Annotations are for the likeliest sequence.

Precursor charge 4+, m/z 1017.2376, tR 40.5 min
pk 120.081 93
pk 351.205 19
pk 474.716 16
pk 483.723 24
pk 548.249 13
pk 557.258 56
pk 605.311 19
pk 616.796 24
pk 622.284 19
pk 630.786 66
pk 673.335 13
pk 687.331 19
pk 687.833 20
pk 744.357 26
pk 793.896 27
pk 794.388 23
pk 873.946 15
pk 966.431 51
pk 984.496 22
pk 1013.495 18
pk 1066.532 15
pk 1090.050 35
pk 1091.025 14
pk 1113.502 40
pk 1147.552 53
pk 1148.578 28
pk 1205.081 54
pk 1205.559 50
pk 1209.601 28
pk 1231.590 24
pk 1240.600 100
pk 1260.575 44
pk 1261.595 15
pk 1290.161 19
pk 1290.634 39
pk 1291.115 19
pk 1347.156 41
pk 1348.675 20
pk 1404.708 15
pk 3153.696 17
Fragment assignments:
- 351.205: y3 +FGK
- 984.496: y9
- 1209.601: y11 +PQ
- 605.311: y11^2+
- 873.946: y16^2+
- 1090.050: y20^2+
- 1147.552: y21^2+ +N(+0.98)
- 1205.081: y22^2+ +D
- 1240.600: y23^2+ +A
- 1347.156: y25^2+ +NV
- 966.431: b10
- 483.723: b10^2+
- 1113.502: b11 +F
- 557.258: b11^2+
- 1260.575: b12 +F
- 630.786: b12^2+
- 687.331: b13^2+ +I
- 744.357: b14^2+ +N
- 793.896: b15^2+ +V
- 1231.590: y23-H2O^2+
- 474.716: b10-H2O^2+
- 548.249: b11-H2O^2+
- 622.284: b12-NH3^2+
- 120.081: imm(F)
- 687.833: b13^2+ iso1
Candidates: {"TGDPHSATAQFFINVADN(+0.98)GFLDHTGKNPQGWGYAVFGK": "90%"}
Monoisotopic mass: 4064.9082 Da
Precursor mass error: +3.2 ppm
Backbone bonds with an ion: 13 of 37
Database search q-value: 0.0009
Residues the ladder does not order: T1-Q10, G19-D22, H23-N27, P28-Q29, G30-V35, F36-K38

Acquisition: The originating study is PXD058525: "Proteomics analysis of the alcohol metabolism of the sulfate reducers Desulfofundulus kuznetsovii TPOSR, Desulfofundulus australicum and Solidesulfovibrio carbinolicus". The sample: material: cells; genotype: wild type; treatment: electron donor: ethanol; dose: 20 mM; medium: sulfate basal medium with cobalt and vitamin B12; time: mid-exponential phase. Digest: trypsin. Recorded with HCD fragmentation (instrument: Orbitrap Exploris 480).